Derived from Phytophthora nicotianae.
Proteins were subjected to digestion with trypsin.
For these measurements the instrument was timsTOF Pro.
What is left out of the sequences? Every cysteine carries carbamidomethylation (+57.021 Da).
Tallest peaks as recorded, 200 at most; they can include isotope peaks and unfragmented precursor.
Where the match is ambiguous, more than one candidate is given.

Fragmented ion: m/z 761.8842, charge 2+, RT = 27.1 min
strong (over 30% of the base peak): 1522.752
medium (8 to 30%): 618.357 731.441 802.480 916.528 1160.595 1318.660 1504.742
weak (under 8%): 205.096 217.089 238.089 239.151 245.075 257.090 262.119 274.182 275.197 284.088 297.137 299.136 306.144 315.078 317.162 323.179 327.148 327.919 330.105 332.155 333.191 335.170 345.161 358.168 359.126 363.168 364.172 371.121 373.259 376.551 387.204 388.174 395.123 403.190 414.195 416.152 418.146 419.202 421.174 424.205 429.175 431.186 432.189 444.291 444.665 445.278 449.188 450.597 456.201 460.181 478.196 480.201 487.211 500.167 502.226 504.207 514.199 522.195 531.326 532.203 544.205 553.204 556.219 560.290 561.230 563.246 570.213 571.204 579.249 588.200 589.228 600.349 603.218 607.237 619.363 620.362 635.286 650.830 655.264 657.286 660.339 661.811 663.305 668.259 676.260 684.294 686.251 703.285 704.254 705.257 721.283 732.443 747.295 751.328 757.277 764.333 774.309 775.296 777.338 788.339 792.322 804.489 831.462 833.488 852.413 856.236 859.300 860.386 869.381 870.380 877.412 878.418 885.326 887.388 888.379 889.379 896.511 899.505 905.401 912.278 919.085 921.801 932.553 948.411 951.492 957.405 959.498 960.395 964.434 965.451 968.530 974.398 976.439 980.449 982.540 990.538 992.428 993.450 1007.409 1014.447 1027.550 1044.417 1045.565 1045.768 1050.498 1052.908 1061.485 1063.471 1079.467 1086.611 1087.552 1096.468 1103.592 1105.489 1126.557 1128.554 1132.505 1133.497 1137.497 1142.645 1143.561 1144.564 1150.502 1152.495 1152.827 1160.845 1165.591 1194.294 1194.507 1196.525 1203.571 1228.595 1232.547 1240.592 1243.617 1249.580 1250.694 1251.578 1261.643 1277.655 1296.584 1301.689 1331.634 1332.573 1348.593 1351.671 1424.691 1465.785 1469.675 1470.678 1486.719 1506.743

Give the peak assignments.
y3 +VVR at 373.259, y4 +A at 444.291, y5 +S at 531.326, y6 +S at 618.357, y7 +L at 731.441, y8 +A at 802.480, y9 +N at 916.528, y10 +E at 1045.565, y11 +D at 1160.595, y12 +T at 1261.643, y13 +G at 1318.660, b2 +GF at 205.096, b3 +G at 262.119, b4 +T at 363.168, b5 +D at 478.196, b6 +E at 607.237, b7 +N at 721.283, b8 +A at 792.322, b9 +L at 905.401, b10 +S at 992.428, b11 +S at 1079.467, b12 +A at 1150.502, b13 +V at 1249.580, y6-H2O at 600.349, y9-NH3 at 899.505, y10-H2O at 1027.550, y11-NH3 at 1143.561, y12-H2O at 1243.617, y13-H2O(2+) at 650.830, b4-H2O at 345.161, b5-H2O at 460.181, b6-H2O at 589.228, b7-NH3 at 704.254, b8-H2O at 774.309, b8-NH3 at 775.296, b9-H2O at 887.388, b9-NH3 at 888.379, b12-H2O at 1132.505, b13-NH3 at 1232.547, a4 at 335.170, a9 at 877.412, a10 at 964.434, prec at 1522.752, int DE at 245.075, int FGT at 306.144, int FGTD at 421.174, b4 13C at 364.172, y6 13C at 619.363, y6 13C2 at 620.362, b7-NH3 13C at 705.257, y7 13C at 732.443, b9-NH3 13C at 889.379, y11-NH3 13C at 1144.564

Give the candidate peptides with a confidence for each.
- GFGTDENALSSAVVR, 99%

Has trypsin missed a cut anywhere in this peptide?
It has none.

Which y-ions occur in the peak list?
y3, y4, y5, y6, y7, y8, y9, y10, y11, y12 and y13.

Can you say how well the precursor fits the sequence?
The calculated m/z comes out at 761.8784, for an error of +7.6 ppm.

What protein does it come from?
Annexin (Annexin) Family (AM587_10006581, A0A0W8DM90), residues 270 to 284 (not unique: other genes encoding it, 3).